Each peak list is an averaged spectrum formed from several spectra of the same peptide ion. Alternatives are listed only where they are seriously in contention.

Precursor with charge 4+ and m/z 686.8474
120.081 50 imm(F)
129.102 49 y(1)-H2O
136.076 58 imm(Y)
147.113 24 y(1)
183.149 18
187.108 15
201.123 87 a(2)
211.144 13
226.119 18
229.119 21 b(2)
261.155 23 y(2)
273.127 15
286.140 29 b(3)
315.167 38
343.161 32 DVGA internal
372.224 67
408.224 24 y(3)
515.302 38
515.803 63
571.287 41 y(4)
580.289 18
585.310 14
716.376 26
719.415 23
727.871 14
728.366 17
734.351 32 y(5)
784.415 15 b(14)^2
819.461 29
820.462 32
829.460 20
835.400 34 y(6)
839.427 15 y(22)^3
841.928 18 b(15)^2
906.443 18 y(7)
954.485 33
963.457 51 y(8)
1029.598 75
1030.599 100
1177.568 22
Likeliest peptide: DLGVHGDRDLVKYVDVGATYYFNK
Conf.: 99%
Not ruled out: none found
PTMs: none; Molecular formula: C125H186N32O38; Theoretical neutral mass: 2743.3606 Da; Explained intensity: 47%; Order taken from the database: D1-L2, V4-V14

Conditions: The biological material was derived from Escherichia coli. Fragmentation: HCD.